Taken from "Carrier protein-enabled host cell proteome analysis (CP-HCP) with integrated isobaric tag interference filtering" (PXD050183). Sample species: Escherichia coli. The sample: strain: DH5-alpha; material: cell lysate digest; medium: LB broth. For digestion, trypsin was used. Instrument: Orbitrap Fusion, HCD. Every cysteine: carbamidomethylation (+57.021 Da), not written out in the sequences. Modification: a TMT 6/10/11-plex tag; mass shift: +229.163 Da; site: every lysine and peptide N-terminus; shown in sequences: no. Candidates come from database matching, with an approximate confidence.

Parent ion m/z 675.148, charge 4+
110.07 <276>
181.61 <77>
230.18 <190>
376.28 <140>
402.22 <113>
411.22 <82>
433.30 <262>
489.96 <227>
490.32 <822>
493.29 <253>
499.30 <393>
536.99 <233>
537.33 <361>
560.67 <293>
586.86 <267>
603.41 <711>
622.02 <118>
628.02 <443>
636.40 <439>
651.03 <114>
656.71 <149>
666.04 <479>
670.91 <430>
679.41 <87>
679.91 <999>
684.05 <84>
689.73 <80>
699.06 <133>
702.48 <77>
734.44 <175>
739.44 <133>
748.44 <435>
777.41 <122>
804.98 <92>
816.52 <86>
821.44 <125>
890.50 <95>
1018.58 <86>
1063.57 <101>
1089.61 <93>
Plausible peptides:
  QATKGEVVSHIASDNVLGGK, 0.99
Theoretical neutral mass: 2696.5430 Da
Matched intensity: 78%
Protein match: Ribose import binding protein RbsB (rbsB, P02925)
Protein positions: 116-135
Stretches of unproven order: Q1-E6, S13-D14
Peak identities:
110.07 <276> "Imm-H"
181.61 <77> "?"
230.18 <190> "?"
376.28 <140> "y1+"
402.22 <113> "?"
411.22 <82> "?"
433.30 <262> "y2+"
489.96 <227> "?"
490.32 <822> "y3+"
493.29 <253> "?"
499.30 <393> "b10+++"
536.99 <233> "b11+++"
537.33 <361> "b6++"
560.67 <293> "b12+++"
586.86 <267> "b7++"
603.41 <711> "y4+"
622.02 <118> "?"
628.02 <443> "b14+++"
636.40 <439> "b8++"
651.03 <114> "?"
656.71 <149> "?"
666.04 <479> "b15+++"
670.91 <430> "b9-H2O++"
679.41 <87> "?"
679.91 <999> "b9++"
684.05 <84> "?"
689.73 <80> "?"
699.06 <133> "b16+++"
702.48 <77> "y5+"
734.44 <175> "?"
739.44 <133> "b10-H2O++"
748.44 <435> "b10++"
777.41 <122> "?"
804.98 <92> "b11++"
816.52 <86> "y6+"
821.44 <125> "?"
890.50 <95> "?"
1018.58 <86> "y8+"
1063.57 <101> "?"
1089.61 <93> "y9+"